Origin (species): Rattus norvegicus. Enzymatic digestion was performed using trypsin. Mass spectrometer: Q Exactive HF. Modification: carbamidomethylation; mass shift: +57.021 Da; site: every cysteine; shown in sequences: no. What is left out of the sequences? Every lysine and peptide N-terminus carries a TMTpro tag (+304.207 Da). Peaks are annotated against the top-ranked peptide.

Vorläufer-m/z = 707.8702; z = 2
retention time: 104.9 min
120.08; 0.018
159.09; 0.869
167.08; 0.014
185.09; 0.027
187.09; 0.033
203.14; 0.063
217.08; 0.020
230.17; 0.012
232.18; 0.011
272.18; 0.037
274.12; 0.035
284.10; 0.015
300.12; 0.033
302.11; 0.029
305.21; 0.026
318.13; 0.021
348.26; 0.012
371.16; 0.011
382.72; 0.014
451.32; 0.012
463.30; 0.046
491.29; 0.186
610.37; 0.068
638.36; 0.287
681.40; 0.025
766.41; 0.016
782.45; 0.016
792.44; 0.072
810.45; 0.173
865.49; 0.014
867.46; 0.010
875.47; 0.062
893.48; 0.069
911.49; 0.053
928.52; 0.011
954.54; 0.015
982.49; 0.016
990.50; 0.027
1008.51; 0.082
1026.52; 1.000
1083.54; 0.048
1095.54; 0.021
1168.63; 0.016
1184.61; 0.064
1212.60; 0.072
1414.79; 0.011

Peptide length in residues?
It has 9 residues.

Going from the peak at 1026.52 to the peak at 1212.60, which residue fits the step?
For a gap of 186.08, the match is tryptophan (W), with residue mass 186.08.

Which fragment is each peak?
203.14 is y2 +IA | 491.29 is b1 +W | 638.36 is b2 +F | 810.45 is b4 +AT | 911.49 is b5 +T | 1026.52 is b6 +D | 1212.60 is b7 +W | 792.44 is b4-H2O | 893.48 is b5-H2O | 1008.51 is b6-H2O | 463.30 is a1 | 610.37 is a2 | 681.40 is a3 | 782.45 is a4 | 1184.61 is a7 | 217.08 is int(TD) | 274.12 is int(DW-CO) | 300.12 is int(TTD-H2O) | 302.11 is int(DW) | 318.13 is int(TTD) | 120.08 is Imm-F | 159.09 is Imm-W | 305.21 is cleaved tag

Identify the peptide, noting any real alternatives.
#1 WFATTDWIA, probability 99%

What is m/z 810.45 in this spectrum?
m/z 810.45, ion b4, the first 4 residues (WFAT), charge 1+.

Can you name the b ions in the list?
b1, b2, b4, b5, b6 and b7.

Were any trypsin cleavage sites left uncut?
No site was missed.

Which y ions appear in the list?
y2.